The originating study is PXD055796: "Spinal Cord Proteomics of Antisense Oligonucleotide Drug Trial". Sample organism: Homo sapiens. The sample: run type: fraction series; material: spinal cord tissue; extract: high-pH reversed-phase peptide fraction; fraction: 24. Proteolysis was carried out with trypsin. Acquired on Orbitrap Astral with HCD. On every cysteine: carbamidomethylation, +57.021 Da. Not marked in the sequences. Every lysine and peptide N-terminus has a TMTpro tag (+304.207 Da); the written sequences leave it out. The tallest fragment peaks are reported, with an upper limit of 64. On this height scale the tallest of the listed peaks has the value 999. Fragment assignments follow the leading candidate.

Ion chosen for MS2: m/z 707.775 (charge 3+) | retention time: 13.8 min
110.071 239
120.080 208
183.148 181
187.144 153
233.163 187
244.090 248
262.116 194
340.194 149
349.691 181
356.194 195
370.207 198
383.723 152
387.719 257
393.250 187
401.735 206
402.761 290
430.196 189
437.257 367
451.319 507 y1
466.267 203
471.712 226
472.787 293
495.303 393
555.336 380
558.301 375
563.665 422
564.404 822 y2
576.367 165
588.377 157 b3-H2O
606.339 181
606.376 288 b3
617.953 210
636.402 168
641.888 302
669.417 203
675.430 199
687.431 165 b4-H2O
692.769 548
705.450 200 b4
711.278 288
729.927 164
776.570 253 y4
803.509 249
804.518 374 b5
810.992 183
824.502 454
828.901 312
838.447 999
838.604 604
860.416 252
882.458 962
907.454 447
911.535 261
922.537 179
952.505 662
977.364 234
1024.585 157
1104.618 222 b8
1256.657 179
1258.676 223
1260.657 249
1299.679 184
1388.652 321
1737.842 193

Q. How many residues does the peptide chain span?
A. The peptide has 14 residues.

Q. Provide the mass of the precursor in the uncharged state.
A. Using (m/z − 1.00728) × 3, the mass is 2120.303 Da.

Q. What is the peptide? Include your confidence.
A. LSTVVNADQILVIK
Match confidence: very high, 99%

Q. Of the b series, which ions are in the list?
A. b3, b4, b5 and b8.

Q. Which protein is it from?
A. ATP-binding cassette sub-family B member 6 (ABCB6, Q9NP58), residues 785 to 798.

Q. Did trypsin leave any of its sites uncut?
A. Missed cleavages: none.